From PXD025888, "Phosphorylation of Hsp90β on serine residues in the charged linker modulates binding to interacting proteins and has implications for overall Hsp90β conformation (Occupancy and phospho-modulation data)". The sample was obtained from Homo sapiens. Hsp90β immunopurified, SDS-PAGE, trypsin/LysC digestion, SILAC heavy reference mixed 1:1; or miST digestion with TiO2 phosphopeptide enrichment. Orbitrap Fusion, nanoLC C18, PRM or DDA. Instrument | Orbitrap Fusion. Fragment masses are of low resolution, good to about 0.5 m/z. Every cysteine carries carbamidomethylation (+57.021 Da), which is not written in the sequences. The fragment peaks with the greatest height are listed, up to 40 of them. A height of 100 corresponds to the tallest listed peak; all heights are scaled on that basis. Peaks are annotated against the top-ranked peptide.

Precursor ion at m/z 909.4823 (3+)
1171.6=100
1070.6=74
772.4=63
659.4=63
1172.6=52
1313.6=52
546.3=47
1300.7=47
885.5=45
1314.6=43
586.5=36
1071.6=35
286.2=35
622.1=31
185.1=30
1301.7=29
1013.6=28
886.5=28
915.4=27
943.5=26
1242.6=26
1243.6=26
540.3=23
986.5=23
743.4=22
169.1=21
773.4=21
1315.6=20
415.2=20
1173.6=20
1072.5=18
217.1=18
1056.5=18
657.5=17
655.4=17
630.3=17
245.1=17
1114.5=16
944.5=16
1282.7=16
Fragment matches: {"1171.6": "y10 or b10", "1070.6": "y9", "772.4": "y6", "659.4": "y5", "1313.6": "b12", "546.3": "y4", "1300.7": "y11", "885.5": "y7", "1314.6": "b12 iso1", "586.5": "b10^2 or y10^2", "1071.6": "y9 iso1", "286.2": "y2", "622.1": "b11^2", "185.1": "y1", "1301.7": "y11 iso1", "1013.6": "y8", "886.5": "y7 iso1", "943.5": "b8", "1242.6": "b11", "743.4": "b6", "773.4": "y6 iso1", "415.2": "y3", "1056.5": "b9", "657.5": "b12^2", "630.3": "b5", "944.5": "b8 iso1", "1282.7": "y11-18"}
Candidates:
- LYDTHITVLDAALETGQLIIMETR[+10.0083]: high
Mods: a heavy SILAC label on R24
Elemental formula: C114[13C]6H198N26[15N]4O39S
Monoisotopic mass: 2725.4236 Da
Matched intensity: 77%
Bonds covered: 16 of 23
Protein match: Ubiquitin carboxyl-terminal hydrolase 11 (USP11, P51784)
Protein's organism: Homo sapiens